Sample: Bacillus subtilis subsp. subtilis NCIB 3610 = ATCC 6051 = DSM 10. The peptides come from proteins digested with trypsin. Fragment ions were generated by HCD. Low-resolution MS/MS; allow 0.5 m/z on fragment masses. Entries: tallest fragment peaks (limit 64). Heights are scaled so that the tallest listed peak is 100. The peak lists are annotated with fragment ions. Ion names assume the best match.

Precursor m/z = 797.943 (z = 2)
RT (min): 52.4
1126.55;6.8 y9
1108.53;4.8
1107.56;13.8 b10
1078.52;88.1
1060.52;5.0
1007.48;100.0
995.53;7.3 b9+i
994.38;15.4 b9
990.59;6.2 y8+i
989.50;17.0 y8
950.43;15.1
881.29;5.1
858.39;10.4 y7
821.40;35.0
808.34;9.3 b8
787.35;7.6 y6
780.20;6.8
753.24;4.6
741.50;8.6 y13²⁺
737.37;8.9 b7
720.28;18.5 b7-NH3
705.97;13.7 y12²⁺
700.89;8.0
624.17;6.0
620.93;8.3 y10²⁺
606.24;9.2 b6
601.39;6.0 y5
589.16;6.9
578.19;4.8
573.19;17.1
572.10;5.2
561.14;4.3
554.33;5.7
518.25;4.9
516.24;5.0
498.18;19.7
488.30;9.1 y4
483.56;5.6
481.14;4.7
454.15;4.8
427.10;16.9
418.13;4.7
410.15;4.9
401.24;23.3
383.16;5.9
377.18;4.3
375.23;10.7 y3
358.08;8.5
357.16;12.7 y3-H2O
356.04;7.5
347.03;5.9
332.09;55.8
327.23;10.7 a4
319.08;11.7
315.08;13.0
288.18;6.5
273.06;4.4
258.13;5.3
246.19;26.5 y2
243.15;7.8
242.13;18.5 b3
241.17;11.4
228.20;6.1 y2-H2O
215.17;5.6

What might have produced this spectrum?
1. IAGINHMAWLLEVK: 0.99

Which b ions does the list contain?
b3, b6, b7, b8, b9 and b10.

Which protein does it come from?
Alpha-galactosidase (melA, O34645), residues 194 to 207.